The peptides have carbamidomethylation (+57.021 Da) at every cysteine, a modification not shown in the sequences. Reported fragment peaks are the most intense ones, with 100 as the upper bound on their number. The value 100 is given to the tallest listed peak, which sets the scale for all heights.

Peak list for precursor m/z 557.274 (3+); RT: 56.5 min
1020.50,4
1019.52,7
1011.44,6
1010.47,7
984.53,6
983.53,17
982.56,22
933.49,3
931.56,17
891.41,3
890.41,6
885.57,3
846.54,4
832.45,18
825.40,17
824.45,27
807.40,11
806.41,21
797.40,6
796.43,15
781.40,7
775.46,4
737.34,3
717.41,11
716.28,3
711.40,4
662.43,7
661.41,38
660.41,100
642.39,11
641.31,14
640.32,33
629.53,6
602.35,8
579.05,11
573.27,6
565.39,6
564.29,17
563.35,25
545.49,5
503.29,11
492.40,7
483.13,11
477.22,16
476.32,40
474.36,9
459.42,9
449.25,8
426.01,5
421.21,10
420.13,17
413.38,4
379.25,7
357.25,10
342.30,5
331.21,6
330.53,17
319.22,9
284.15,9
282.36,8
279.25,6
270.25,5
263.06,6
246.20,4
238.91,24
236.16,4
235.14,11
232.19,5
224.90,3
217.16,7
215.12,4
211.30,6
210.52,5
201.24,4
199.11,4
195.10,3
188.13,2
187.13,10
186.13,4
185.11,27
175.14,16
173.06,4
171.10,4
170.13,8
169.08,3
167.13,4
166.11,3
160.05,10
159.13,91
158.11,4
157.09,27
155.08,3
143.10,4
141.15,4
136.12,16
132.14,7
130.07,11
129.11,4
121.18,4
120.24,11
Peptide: AERPGEPSWPSPFGR
Assignment confidence: 99%
Elemental formula: C75H108N22O22
Calculated mass: 1668.8009 Da
Share of listed intensity explained: 47%
Backbone bonds with an ion: 11 of 14
Protein match: L-cysteine:1D-myo-inositol 2-amino-2-deoxy-alpha-D-glucopyranoside ligase (mshC, A0QZY0)
Position in protein: 208-222
Species: Mycolicibacterium smegmatis
Peak labels:
| m/z | ion |
|---|---|
| 120.24 | immonium F |
| 159.13 | immonium W |
| 175.14 | y1 |
| 201.24 | b2 |
| 215.12 | y2-NH3 |
| 232.19 | y2 |
| 238.91 | y4 2+ |
| 357.25 | b3 |
| 379.25 | y3 |
| 476.32 | y4 |
| 477.22 | y4 M+1 |
| 563.35 | y5 |
| 640.32 | b6 |
| 641.31 | b6 M+1 |
| 660.41 | y6 |
| 661.41 | y6 M+1 |
| 737.34 | b7 |
| 806.41 | b8-H2O |
| 807.40 | b8-H2O M+1 |
| 824.45 | b8 |
| 825.40 | b8 M+1 |
| 846.54 | y7 |
| 933.49 | y8 |
| 1010.47 | b9 |
| 1011.44 | b9 M+1 |

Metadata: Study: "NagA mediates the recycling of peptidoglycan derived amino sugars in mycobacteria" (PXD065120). Species sampled: Mycolicibacterium smegmatis. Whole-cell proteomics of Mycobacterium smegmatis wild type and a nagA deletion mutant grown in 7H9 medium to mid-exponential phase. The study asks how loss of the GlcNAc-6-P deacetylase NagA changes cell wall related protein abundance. Conditions of this sample: material: whole cells; medium: Middlebrook 7H9; time: mid-exponential phase (OD600 0.8); genotype: wild type. The peptides result from digestion with trypsin. The instrument used was Orbitrap Fusion. Fragment tolerance: 0.5 m/z.